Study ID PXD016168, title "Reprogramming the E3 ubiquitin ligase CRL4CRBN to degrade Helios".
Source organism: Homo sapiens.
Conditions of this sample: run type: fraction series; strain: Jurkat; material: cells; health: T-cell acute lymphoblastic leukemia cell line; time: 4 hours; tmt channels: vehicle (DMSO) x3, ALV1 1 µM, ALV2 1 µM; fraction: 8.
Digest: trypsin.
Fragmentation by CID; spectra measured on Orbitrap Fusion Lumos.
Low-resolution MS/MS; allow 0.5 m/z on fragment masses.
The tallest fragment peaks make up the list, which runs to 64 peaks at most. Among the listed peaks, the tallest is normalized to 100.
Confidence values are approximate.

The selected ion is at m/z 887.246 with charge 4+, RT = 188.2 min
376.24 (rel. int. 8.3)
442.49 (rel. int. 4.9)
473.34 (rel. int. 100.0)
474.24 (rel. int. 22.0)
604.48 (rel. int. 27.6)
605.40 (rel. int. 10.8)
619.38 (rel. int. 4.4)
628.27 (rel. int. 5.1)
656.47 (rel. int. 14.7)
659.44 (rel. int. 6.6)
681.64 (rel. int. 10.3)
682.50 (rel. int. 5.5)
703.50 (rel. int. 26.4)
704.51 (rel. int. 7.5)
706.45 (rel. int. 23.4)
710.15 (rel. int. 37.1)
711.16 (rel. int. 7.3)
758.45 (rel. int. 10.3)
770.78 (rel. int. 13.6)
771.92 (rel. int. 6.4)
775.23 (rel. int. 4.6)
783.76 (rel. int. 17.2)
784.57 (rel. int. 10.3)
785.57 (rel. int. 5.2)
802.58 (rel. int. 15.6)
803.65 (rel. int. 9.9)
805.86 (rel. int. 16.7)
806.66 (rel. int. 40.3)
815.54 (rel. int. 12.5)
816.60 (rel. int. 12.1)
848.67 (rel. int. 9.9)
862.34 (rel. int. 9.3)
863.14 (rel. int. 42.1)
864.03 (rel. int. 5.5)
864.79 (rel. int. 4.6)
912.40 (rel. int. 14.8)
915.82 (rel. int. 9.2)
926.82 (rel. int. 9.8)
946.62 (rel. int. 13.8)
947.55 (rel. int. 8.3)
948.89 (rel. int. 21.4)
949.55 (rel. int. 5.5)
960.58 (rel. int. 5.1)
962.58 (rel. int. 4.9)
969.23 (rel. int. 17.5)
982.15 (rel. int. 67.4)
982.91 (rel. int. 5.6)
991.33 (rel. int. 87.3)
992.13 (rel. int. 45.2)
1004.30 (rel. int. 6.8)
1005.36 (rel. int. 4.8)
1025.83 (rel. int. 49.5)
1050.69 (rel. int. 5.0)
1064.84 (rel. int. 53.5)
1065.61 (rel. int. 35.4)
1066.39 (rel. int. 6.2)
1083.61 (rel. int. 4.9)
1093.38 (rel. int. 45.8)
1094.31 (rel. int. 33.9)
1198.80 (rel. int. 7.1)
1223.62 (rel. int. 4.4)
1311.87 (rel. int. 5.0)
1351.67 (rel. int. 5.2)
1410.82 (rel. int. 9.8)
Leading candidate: (+229.16)-GLIDGVVEADLVEALQEFGPISYVVVMPK(+229.16)
Confidence: 0.99
Also possible: nothing close
Mods: a TMT 6/10/11-plex tag on the N-terminus and a TMT 6/10/11-plex tag on K29 | Formula: C158[13C]8H267N33[15N]2O47S | Monoisotopic mass: 3544.9508 Da | Backbone bonds with an ion: 16 of 28 | Source protein: Heterogeneous nuclear ribonucleoprotein L (HNRNPL, P14866) | Protein positions: 108-136 | Species: Homo sapiens | Measured neutral mass: 3544.955 Da | Order taken from the database: G1-A9, P20-V24
Peaks accounted for:
- 473.34: y2
- 991.33: b17 2+
- 982.15: b17-H2O 2+
- 1064.84: b18 2+ or y7
- 1093.38: b19 2+
- 710.15: y11 2+
- 604.48: y3
- 703.50: y4
- 474.24: y2 13C
- 783.76: y12 2+
- 805.86: b14 2+
- 802.58: y5
- 912.40: y14 2+
- 656.47: b11 2+
- 605.40: y3 13C
- 681.64: y10 2+
- 803.65: y5 13C
- 1410.82: b12
- 926.82: b16 2+
- 376.24: y1
- 704.51: y4 13C
- 1198.80: b10
- 1004.30: y16 2+
- 1311.87: b11
- 1083.61: b9